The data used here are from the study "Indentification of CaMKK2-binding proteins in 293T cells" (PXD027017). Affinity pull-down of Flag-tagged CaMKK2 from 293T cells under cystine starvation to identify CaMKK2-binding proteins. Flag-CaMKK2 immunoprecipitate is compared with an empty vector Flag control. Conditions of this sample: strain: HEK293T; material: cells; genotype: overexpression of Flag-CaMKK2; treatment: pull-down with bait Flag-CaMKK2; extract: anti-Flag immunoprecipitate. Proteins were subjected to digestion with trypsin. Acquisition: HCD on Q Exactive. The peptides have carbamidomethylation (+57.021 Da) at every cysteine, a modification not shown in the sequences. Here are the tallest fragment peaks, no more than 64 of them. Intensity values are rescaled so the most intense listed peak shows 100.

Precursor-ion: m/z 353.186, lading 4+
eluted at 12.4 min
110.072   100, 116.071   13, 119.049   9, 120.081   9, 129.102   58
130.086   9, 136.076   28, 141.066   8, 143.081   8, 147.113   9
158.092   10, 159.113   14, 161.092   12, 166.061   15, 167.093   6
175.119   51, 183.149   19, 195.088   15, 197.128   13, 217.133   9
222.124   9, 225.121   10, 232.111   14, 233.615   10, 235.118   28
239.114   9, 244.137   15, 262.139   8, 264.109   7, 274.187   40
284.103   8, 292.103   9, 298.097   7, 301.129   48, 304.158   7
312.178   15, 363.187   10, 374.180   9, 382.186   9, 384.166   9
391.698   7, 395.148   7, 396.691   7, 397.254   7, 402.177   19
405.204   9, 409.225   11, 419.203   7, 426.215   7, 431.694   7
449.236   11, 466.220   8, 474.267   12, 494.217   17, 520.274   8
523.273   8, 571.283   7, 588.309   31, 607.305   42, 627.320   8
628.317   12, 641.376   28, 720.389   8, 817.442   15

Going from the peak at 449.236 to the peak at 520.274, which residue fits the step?
A difference of 71.038 is observed; it matches alanine (A), residue mass 71.037.

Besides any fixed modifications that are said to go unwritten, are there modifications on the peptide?
No, none to report.

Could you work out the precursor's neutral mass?
Evaluating 4 × (m/z − 1.00728) gives 1408.715 Da.

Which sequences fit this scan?
VPHCVPISAHHR
Probability correct: 99%

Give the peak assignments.
immonium H 110.072; y1-NH3 158.092; y1 175.119; b2 197.128; y3++ 225.121; y5++ 304.158; y2 312.178; int. PHC 395.148; y10+++ 405.204; y7++ 409.225; y3 449.236; a4 466.220; b4 494.217; y4 520.274; y5 607.305; y6 720.389; y7 817.442

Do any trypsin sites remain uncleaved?
No, none.